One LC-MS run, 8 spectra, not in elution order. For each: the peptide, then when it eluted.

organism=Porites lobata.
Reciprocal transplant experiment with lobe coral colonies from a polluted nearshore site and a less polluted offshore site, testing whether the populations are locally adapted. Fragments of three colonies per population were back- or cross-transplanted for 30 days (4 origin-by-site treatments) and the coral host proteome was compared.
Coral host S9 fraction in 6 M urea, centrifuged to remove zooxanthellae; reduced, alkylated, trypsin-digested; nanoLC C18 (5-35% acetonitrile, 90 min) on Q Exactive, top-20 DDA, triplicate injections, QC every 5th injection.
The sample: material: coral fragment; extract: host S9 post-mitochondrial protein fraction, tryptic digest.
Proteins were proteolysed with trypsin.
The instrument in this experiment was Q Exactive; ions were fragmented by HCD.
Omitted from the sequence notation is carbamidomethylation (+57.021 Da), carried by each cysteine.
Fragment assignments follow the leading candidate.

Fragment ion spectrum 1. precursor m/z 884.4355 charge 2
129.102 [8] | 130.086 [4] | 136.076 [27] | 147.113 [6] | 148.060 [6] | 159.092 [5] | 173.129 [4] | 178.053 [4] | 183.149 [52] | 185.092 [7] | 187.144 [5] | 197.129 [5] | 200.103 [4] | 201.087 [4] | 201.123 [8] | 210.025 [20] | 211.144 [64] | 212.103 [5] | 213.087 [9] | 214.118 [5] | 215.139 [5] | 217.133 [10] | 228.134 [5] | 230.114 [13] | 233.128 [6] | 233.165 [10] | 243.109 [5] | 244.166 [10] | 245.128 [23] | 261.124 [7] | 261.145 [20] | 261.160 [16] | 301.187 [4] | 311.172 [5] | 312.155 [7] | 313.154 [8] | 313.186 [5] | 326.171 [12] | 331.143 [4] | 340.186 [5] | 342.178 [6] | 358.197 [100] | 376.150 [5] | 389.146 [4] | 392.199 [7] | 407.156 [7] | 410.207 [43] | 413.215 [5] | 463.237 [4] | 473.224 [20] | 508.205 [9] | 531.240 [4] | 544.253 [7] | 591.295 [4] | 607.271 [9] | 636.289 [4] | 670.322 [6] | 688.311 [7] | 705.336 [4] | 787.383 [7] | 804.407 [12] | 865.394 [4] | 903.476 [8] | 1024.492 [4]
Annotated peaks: immonium Y 136.076; y_1 148.060; a_2 233.165; y_2 261.145; b_2 261.160; internal-NVV 313.186; internal-DPL 326.171; internal-MAQ 331.143; y_3-H2O 340.186; internal-QNV 342.178; y_3 358.197; internal-YDP 376.150; b_3 392.199; internal-QYD 407.156; internal-AQNV 413.215; b_4 463.237; y_4 473.224; internal-TQYD 508.205; b_5 591.295; y_5 636.289; b_6-NH3 688.311; b_6 705.336; b_7-NH3 787.383; b_7 804.407; y_7 865.394; b_8 903.476
Best candidate: FLMAQNVVTQYDPLE - very strong, 99%
Retention time: 81.3 min

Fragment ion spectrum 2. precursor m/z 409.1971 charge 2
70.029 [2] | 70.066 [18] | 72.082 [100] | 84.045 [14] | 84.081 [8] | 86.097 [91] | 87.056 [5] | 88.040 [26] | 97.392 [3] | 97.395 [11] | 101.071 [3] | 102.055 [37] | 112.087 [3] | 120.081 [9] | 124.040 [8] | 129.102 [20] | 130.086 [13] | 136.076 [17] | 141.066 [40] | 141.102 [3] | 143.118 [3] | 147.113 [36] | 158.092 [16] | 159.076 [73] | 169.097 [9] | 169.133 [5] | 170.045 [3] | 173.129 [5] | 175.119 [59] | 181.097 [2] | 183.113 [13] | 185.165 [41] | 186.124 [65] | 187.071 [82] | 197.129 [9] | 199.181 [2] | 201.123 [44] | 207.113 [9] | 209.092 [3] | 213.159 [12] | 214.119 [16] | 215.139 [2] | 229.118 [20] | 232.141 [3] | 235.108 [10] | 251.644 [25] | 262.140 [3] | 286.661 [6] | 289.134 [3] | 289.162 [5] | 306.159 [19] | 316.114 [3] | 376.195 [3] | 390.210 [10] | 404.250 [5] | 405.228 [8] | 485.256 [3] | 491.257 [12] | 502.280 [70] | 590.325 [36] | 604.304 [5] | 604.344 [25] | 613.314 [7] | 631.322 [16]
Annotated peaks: immonium P 70.066; immonium V 72.082; immonium E-H2O 84.045; immonium E 102.055; immonium R-NH3 112.087; y_1-NH3 158.092; a_2 159.076; internal-PV-CO 169.133; y_1 175.119; b_2 187.071; internal-PV 197.129; y_4++ 251.644; y_2-NH3 289.134; y_2 306.159; b_3 316.114; y_3 405.228; y_4-NH3 485.256; y_4 502.280; y_5-H2O 613.314; y_5 631.322
Best candidate: GEEPVMR - very strong, 98%
Retention time: 23.7 min

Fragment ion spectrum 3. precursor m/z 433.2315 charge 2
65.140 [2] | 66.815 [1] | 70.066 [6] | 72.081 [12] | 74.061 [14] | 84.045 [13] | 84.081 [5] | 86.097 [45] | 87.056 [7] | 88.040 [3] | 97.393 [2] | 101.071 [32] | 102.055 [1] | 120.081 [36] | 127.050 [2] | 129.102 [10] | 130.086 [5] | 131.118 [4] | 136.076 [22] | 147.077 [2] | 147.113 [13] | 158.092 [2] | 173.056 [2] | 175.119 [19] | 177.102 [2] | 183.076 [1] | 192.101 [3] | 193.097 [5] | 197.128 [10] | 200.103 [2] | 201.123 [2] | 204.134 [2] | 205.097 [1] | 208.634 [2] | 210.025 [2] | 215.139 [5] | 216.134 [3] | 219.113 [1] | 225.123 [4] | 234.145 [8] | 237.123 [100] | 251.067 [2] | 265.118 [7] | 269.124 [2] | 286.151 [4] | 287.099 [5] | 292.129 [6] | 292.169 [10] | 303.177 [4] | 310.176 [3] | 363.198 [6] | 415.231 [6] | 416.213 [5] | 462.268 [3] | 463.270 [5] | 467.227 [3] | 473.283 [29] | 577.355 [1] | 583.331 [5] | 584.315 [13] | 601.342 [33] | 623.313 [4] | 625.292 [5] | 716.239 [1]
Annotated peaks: a_1 74.061; immonium Q-NH3 84.045; immonium L/I 86.097; immonium Q 101.071; immonium Y 136.076; y_1-NH3 158.092; y_1 175.119; a_2 237.123; b_2 265.118; y_2-NH3 286.151; internal-YQ 292.129; y_2 303.177; y_4 473.283; y_5-NH3 584.315; y_5 601.342
Best candidate: TYQGLQR - strong, 95%
Retention time: 24.9 min

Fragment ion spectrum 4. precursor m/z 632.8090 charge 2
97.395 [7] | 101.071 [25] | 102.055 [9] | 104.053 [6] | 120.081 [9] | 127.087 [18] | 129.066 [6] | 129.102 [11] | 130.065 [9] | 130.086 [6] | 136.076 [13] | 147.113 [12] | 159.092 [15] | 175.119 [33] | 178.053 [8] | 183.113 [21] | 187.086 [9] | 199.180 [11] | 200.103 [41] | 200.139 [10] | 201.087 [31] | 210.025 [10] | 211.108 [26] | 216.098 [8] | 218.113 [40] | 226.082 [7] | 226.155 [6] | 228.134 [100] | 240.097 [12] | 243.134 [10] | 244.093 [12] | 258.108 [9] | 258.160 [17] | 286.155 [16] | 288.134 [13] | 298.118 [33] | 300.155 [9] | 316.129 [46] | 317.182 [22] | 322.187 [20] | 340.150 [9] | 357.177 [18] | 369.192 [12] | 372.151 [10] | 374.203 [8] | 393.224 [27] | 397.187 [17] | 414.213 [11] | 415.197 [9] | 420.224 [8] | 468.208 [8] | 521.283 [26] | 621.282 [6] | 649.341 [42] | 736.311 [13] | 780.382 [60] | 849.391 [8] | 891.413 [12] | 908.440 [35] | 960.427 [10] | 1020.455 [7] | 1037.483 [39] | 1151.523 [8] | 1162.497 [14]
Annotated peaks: immonium Q 101.071; immonium E 102.055; immonium M 104.053; immonium F 120.081; y_1 175.119; internal-QA 200.103; a_2 200.139; b_2-NH3 211.108; internal-NE-CO 216.098; internal-NE-H2O 226.082; b_2 228.134; internal-EQ-H2O 240.097; internal-NE 244.093; internal-EQ 258.108; y_2 322.187; b_3-NH3 340.150; b_3 357.177; internal-NEQ 372.151; y_3 393.224; b_4-NH3 468.208; y_4 521.283; y_5 649.341; y_6 780.382; y_7-NH3 891.413; y_7 908.440; y_8-NH3 1020.455; y_8 1037.483; y_9 1151.523
Best candidate: LNEQMQQAFR - very strong, 99%
Retention time: 42.6 min

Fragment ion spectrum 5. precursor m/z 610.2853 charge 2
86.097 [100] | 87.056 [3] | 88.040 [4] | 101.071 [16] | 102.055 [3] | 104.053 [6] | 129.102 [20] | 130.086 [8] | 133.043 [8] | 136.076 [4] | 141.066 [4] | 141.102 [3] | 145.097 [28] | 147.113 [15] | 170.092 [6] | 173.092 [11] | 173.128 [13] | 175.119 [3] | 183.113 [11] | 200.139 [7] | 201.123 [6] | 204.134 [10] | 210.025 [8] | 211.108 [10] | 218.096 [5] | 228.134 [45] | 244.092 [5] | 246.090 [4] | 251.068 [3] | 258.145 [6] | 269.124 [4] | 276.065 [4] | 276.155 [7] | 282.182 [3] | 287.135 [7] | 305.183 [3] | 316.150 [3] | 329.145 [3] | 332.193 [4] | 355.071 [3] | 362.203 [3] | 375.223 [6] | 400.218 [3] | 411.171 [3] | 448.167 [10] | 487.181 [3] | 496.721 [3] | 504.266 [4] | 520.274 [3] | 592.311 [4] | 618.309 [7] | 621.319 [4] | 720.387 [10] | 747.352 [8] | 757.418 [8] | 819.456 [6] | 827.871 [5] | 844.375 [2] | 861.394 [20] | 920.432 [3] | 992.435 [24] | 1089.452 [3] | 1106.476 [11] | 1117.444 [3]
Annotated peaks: immonium L/I 86.097; immonium N 87.056; immonium E 102.055; immonium M 104.053; y_1-H2O 129.102; y_1-NH3 130.086; y_1 147.113; a_2 200.139; b_2-NH3 211.108; internal-NM-CO 218.096; b_2 228.134; internal-NE 244.092; internal-NM 246.090; y_2-H2O 258.145; y_2 276.155; y_3 375.223; internal-NENE 487.181; y_8++ 496.721; y_4 504.266; y_5 618.309; y_6 747.352; y_7-NH3 844.375; y_7 861.394; y_8 992.435; y_9-NH3 1089.452; y_9 1106.476
Best candidate: INMNENEVEK - very strong, 99%
Retention time: 31.4 min

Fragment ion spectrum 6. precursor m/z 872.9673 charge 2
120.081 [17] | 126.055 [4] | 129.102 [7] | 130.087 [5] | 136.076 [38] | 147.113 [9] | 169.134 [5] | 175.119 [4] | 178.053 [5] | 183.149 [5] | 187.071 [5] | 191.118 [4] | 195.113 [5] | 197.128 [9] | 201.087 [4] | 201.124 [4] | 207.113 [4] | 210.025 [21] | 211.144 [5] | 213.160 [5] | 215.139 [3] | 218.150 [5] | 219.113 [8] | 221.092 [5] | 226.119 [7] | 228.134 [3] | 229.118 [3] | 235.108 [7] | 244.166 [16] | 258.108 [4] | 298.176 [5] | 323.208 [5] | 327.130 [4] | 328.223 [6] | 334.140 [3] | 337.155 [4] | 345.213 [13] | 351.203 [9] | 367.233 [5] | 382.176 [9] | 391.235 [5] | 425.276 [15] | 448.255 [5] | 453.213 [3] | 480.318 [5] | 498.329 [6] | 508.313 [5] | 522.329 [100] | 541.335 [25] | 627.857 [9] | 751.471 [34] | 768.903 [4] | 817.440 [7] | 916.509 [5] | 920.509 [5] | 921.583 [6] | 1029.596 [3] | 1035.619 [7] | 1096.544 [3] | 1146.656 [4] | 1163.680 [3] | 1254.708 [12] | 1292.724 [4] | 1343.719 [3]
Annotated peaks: immonium F 120.081; y_1-H2O 129.102; y_1-NH3 130.087; immonium Y 136.076; y_1 147.113; a_2 191.118; b_2 219.113; y_2 244.166; internal-PVT 298.176; y_3 345.213; b_3 382.176; b_4 453.213; internal-PLPVT 508.313; y_5 541.335; y_7 751.471; y_9 921.583; y_10 1035.619; y_11-NH3 1146.656; y_11 1163.680; y_12 1292.724
Best candidate: FAYAEQNGIPLPVTPK - very strong, 99%
Retention time: 62.7 min

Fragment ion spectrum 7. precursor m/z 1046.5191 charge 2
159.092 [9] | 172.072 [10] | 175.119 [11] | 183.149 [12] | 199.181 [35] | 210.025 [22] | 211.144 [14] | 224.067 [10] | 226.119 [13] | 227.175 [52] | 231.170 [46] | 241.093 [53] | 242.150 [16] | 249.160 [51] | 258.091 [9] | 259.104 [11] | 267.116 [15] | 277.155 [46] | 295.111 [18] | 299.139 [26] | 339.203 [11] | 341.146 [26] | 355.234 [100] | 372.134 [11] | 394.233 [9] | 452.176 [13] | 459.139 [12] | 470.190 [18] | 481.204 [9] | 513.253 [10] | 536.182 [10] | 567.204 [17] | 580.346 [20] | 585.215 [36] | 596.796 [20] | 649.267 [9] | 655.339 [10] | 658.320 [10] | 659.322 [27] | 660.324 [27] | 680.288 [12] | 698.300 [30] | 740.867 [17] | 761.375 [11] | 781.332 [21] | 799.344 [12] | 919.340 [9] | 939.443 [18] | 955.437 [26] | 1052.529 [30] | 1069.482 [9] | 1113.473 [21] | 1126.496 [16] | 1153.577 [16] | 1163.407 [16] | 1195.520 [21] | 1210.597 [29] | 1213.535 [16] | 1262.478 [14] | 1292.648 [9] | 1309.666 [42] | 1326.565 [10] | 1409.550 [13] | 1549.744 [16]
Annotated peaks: a_2 199.181; internal-PGA 226.119; b_2 227.175; y_2 231.170; internal-NGS-H2O 241.093; internal-NGS 259.104; internal-LQP 339.203; internal-PGAD 341.146; b_3 355.234; y_3 394.233; internal-PGADE 470.190; b_6 580.346; internal-PGADED 585.215; b_9 939.443; b_10 1052.529; b_11 1153.577; b_12 1210.597; b_13-NH3 1292.648; b_13 1309.666; b_16-H2O 1549.744
Best candidate: ILQPGADEDITGVNGSMYLV - very strong, 99%
Retention time: 78.5 min

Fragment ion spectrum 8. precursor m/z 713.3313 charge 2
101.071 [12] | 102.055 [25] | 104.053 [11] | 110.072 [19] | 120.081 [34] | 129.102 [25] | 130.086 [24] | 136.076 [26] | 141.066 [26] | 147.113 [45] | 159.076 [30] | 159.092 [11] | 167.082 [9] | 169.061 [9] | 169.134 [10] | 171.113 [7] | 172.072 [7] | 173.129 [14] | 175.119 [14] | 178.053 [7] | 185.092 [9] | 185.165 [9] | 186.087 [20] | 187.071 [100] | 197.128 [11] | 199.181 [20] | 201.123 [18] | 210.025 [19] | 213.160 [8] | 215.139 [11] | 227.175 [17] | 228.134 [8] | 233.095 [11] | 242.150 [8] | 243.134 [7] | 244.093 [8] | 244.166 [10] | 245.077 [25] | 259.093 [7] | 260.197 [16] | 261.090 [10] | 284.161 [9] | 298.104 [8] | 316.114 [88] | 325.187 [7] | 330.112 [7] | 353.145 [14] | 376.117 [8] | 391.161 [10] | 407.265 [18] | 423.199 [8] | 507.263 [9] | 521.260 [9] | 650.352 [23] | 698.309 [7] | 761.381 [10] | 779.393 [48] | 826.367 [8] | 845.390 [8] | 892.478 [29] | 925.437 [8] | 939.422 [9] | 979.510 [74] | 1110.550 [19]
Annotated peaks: immonium E 102.055; immonium M 104.053; immonium F 120.081; y_1-H2O 129.102; y_1-NH3 130.086; y_1 147.113; a_2 159.076; b_2-H2O 169.061; internal-SI-CO 173.129; b_2 187.071; internal-SI 201.123; internal-IE-CO 215.139; internal-EM-CO 233.095; internal-IE 243.134; internal-EN 244.093; internal-DE 245.077; y_2 260.197; internal-EM 261.090; b_3-H2O 298.104; b_3 316.114; internal-DEM 376.117; internal-NEF 391.161; y_3 407.265; y_5 650.352; y_6-H2O 761.381; y_6 779.393; y_7 892.478; y_8 979.510; y_9 1110.550
Best candidate: ADEMSIENEFIK - very strong, 99%
Retention time: 63.3 min